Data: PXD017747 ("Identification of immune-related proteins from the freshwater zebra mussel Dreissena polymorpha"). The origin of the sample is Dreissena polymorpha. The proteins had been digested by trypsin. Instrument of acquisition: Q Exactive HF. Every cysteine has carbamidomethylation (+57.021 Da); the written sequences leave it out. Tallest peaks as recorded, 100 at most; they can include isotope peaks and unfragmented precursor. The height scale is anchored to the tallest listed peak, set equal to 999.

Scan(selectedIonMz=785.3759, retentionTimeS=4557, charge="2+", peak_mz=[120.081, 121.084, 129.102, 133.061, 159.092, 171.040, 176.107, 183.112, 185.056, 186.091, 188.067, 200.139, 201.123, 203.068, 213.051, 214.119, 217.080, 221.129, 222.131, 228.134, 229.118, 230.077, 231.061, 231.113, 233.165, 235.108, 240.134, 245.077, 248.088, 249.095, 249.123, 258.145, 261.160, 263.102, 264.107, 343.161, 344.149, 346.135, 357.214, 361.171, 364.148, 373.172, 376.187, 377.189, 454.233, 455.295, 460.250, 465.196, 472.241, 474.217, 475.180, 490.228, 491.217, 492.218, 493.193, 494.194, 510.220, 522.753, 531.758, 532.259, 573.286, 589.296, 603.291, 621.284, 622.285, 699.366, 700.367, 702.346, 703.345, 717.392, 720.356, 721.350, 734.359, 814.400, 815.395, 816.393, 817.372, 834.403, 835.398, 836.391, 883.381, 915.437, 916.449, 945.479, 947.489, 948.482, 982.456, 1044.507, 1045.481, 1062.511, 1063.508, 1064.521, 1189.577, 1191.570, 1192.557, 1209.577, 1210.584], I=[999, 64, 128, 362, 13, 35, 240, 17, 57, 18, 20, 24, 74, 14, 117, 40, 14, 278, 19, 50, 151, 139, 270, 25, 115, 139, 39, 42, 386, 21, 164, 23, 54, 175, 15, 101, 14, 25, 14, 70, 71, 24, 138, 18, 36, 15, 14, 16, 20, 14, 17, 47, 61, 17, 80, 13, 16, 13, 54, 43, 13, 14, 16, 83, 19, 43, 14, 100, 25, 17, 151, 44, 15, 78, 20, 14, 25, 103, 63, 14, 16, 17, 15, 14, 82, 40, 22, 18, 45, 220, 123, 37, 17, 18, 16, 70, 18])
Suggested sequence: FTDEKVNIDFLDN
Confidence: 99%
Alternative assignments: -
Cleavages seen: 11 of 12; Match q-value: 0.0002; Protein match: Uncharacterized protein (DPMN_121836, A0A9D4GNJ1); Residues: 430-442; Species: Dreissena polymorpha
Marked peaks: 120.081: imm F, 248.088: y2, 133.061: y1, 221.129: a2, 231.061: y2-NH3, 1062.511: b9, 263.102: DF internal, 249.123: b2, 229.118: ID internal, 720.356: b6, 230.077: y2-H2O, 235.108: DF-CO internal, 376.187: IDF internal, 1063.508: b9 M+1, 233.165: FL-CO internal, 834.403: b7, 343.161: y3-H2O, 702.346: b6-H2O, 621.284: b5, 947.489: b8, 493.193: b4, 201.123: ID-CO internal, 364.148: b3, 361.171: y3, 1209.577: b10, 121.084: imm F M+1, 491.217: y4-NH3, 261.160: FL internal, 531.758: b9++, 228.134: NI internal, 490.228: y4-H2O, 1045.481: b9-NH3, 532.259: b9++ M+1, 245.077: DE internal, 214.119: VN internal, 240.134: EK-H2O internal, 817.372: b7-NH3, 703.345: b6-H2O M+1, 231.113: b2-H2O, 200.139: NI-CO internal, 373.172: DEK internal, 258.145: EK internal, 472.241: DEKV internal, 622.285: b5 M+1, 222.131: a2 M+1, 1044.507: b9-H2O, 1210.584: b10 M+1, 1191.570: b10-H2O, 377.189: IDF internal M+1, 1189.577: y10-NH3, 492.218: y4-NH3 M+1, 475.180: b4-H2O, 1192.557: b10-NH3, 465.196: a4, 264.107: DF internal M+1, 455.295: KVNI internal, 217.080: TD internal, 357.214: EKV internal, 474.217: TDEK internal, 494.194: b4 M+1, 522.753: b9-H2O++